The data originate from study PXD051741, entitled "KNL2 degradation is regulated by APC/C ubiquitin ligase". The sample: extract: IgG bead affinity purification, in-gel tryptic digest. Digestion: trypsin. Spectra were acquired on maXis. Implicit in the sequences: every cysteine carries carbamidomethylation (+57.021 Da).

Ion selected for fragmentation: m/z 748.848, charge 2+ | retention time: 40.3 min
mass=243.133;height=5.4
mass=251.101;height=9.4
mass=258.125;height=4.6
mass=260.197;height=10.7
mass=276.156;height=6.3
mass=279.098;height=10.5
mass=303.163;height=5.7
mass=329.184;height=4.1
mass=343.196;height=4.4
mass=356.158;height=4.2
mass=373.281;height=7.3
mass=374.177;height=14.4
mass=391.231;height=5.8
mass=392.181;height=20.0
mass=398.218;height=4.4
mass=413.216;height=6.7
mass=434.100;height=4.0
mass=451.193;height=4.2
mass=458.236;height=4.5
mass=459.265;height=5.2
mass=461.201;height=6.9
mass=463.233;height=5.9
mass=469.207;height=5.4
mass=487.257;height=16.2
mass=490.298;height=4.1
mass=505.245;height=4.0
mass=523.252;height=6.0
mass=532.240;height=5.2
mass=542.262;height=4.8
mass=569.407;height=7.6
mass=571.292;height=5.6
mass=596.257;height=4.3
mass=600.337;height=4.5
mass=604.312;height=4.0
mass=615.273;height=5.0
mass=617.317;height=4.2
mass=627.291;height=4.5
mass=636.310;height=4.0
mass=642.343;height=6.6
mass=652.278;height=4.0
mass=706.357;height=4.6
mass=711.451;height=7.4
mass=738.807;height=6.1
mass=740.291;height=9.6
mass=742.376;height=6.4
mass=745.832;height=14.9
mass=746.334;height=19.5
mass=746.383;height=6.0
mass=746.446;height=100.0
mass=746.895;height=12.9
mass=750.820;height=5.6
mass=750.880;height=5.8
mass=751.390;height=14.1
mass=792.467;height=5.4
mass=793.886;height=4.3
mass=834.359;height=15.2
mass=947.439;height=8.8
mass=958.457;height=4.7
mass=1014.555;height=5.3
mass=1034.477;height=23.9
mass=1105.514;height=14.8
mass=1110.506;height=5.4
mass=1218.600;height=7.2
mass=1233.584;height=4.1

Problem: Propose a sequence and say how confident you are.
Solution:
1. DYLASIYEEHEK (99%)

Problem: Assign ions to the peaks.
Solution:
- a2, 251.101
- y2, 276.156
- b2, 279.098
- b3, 392.181
- y3, 413.216
- b5-18, 532.240
- y4, 542.262
- y6, 834.359
- y7, 947.439
- y8, 1034.477
- y9, 1105.514
- y10, 1218.600

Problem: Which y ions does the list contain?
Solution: y2, y3, y4, y6, y7, y8, y9 and y10.

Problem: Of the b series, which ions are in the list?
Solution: b2 and b3.

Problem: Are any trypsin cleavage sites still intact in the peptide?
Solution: Missed sites: 0.

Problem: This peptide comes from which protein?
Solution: Factor of DNA methylation 4 (FDM4, Q9LMH6), residues 417 to 428.